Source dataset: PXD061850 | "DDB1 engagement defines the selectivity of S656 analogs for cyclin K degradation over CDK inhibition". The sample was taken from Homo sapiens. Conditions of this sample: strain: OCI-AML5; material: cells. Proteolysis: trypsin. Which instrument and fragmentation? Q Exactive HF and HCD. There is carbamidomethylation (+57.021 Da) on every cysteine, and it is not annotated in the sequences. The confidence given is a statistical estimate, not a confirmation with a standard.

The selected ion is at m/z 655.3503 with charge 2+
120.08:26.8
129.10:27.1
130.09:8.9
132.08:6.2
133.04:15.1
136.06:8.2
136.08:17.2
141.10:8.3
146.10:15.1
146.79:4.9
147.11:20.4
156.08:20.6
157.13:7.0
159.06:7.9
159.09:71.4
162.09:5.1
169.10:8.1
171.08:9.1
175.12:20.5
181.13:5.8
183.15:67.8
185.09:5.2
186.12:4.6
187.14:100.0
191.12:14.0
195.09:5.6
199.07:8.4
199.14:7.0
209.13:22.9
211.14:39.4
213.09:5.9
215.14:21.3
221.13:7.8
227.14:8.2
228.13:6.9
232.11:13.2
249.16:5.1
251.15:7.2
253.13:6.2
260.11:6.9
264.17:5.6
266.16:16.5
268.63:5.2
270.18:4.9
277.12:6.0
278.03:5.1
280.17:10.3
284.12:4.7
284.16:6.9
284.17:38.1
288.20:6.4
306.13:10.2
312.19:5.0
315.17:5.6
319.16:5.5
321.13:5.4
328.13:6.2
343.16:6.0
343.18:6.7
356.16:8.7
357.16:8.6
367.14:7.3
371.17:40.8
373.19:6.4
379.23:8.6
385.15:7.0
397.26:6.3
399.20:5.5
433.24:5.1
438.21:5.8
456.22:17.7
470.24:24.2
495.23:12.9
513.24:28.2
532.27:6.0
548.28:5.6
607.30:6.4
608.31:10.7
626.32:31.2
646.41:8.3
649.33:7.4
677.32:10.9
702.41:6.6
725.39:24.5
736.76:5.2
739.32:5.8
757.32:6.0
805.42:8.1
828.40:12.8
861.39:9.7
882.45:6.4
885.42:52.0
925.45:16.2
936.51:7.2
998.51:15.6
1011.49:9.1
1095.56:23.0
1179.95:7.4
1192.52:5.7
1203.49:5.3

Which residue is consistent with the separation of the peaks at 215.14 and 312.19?
The residue matching the gap of 97.05 is proline (P), residue mass 97.05.

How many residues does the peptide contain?
It has 12 residues.

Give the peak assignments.
147.11 y1 +K
284.17 y2 +H
399.20 y3 +D
456.22 y4 +G
513.24 y5 +G
626.32 y6 +I
725.39 y7 +V
885.42 y8 +C
998.51 y9 +L
1095.56 y10 +P
548.28 y10^2+
215.14 b2 +TL
312.19 b3 +P
129.10 y1-H2O
130.09 y1-NH3
266.16 y2-H2O
438.21 y4-H2O
495.23 y5-H2O
608.31 y6-H2O
187.14 a2
228.13 internal IGG
270.18 internal VIG
343.16 internal IGGD
367.14 internal GGDH
371.17 internal PLC
373.19 internal LCV
470.24 internal PLCV
133.04 imm C(cam)

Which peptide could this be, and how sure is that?
1) TLPLCVIGGDHK (prob. 99%)

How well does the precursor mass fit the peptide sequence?
Error in ppm: 0.0 (calculated m/z 655.3503).

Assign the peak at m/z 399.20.
That peak, m/z 399.20, is y3: the last 3 residues (DHK), charge 1+.

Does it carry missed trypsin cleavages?
No, none.